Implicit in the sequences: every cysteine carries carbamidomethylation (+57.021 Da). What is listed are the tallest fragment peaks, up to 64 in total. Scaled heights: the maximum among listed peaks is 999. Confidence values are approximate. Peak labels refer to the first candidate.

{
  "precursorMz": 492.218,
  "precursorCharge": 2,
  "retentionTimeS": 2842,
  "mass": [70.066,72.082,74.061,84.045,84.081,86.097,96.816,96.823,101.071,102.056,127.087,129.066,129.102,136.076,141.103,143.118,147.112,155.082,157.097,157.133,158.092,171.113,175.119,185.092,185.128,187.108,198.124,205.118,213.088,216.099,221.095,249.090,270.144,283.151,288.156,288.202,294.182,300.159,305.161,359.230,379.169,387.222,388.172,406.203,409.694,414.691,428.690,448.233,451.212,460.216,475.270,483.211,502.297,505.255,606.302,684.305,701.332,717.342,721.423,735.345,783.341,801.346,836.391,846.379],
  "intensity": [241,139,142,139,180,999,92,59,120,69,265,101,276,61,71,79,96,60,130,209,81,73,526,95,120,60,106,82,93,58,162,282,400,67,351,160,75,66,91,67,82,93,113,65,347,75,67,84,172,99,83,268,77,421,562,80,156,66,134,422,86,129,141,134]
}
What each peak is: 74.061 = immonium T; 84.045 = immonium E-H2O; 86.097 = immonium L/I; 102.056 = immonium E; 158.092 = y1-NH3+; 175.119 = y1+; 185.092 = b2-CH4SO+; 221.095 = a2+; 249.090 = b2+; 288.202 = y2+; 409.694 = y7-H2O++; 448.233 = y3+; 460.216 = parent-CH4SO++; 483.211 = parent-H2O++; 505.255 = y4+; 606.302 = y5+; 735.345 = y6+; 836.391 = y7+
Putative peptide: M[+15.9949]TETGCLR, probability 99%
Mods: oxidation on M1 | Formula: C37H66N12O15S2 | Calculated monoisotopic mass: 982.4212 Da | Intensity explained: 48% | Neutral mass: 982.421 Da

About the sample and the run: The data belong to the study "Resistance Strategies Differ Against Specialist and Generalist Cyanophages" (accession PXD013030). The sample: organism: Synechococcus; treatment: uninfected. Enzyme: trypsin. Note that the data were acquired on Q Exactive with HCD fragmentation.